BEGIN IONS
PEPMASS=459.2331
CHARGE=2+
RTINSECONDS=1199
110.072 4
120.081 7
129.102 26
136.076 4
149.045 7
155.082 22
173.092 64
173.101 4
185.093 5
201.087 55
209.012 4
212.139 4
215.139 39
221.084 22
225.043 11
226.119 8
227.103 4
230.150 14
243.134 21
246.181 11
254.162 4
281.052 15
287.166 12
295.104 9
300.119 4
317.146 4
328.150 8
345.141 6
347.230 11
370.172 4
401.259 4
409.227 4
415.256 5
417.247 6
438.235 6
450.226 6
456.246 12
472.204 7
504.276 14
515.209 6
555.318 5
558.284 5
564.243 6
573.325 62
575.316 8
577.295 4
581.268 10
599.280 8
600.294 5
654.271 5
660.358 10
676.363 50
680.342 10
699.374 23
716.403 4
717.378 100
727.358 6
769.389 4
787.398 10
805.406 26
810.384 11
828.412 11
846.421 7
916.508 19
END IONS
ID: AEGSPETKV (prob. 0.99)
Chemical formula: C38H64N10O16; Calculated monoisotopic mass: 916.4502 Da; Error: +1.6 ppm; Matched intensity: 49%; Bond coverage: 6 of 8; Protein match: Rho GTPase-activating protein 30 (ARHGAP30, Q7Z6I6); Location: 675-683
Marked peaks:
| m/z | ion |
|---|---|
| 173.092 | a2+ |
| 185.093 | int. SP |
| 201.087 | b2+ |
| 212.139 | int. TK-H2O |
| 227.103 | int. PE |
| 230.150 | int. TK |
| 246.181 | y2+ |
| 287.166 | y5++ |
| 317.146 | a4+ |
| 328.150 | int. PET |
| 345.141 | b4+ |
| 347.230 | y3+ |
| 450.226 | precursor-H2O++ |
| 456.246 | int. PETK |
| 555.318 | y5-H2O+ |
| 573.325 | y5+ |
| 654.271 | b7-H2O+ |
| 660.358 | y6+ |
| 699.374 | y7-H2O+ |
| 717.378 | y7+ |
| 828.412 | y8-H2O+ |
| 846.421 | y8+ |
Probable co-eluting peptide: IETASGNKV, 2+, precursor 459.75. Ions: b2+ 243.134, y4+ 417.247, y5+ 504.276, y6+ 575.316, y7+ 676.363, y8+ 805.406

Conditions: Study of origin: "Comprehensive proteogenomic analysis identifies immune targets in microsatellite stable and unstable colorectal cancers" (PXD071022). Sample species: Homo sapiens. Recorded for this sample: material: primary tumor tissue (large intestine); clinical group: mucinous adenocarcinoma; extract: HLA class I peptides (W6/32 immunoprecipitation). Data were acquired on peptides that had not been treated with a protease. Instrument used: Orbitrap Ascend.